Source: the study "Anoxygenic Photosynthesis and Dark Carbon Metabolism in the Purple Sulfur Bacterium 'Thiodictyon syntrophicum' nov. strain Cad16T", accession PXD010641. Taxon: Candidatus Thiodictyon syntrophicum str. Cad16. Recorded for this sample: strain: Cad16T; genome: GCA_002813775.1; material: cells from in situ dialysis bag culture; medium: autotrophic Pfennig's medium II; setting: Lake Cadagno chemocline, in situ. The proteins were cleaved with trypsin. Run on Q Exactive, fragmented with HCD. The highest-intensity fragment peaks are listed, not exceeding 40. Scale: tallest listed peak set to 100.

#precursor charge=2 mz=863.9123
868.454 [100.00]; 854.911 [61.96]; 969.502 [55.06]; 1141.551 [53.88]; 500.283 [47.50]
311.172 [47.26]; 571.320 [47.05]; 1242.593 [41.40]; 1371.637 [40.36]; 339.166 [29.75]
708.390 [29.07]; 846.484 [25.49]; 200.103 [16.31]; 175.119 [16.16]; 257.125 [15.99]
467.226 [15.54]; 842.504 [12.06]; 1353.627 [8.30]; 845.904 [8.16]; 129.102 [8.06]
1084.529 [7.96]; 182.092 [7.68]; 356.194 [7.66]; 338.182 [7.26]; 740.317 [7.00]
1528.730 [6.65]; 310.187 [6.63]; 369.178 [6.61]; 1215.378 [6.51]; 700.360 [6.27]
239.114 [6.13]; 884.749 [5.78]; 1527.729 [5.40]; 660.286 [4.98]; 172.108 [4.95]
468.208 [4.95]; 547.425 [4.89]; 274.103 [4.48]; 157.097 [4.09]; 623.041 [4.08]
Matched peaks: y1 +R (175.119), y4 +PVE (500.283), y5 +A (571.320), y6 +E (700.360), y8 +PA (868.454), y9 +T (969.502), y10 +D (1084.529), y11 +G (1141.551), y12 +T (1242.593), y13 +E (1371.637), y15 +GV (1527.729), b2 +QA (200.103), b3 +G (257.125), b4 +V (356.194), y13-18 (1353.627), b2-18 (182.092), b3-18 (239.114), b4-18 (338.182), b4-17 (339.166), b5-18 (467.226), b5-17 (468.208), b8-18 (740.317), a2 (172.108), prec-18^2 (854.911), int GV-28 (129.102), int GV (157.097), int TGD (274.103), int PAEA (369.178), y15 M+1 (1528.730)
Assignment: QAGVETGDTPAEAPVER
Confidence: probable
Calculated monoisotopic mass: 1725.8170 Da; Precursor error: -4.0 ppm; Explained intensity: 81%; Protein: Regulator (THSYN_20720, A0A2K8UC16)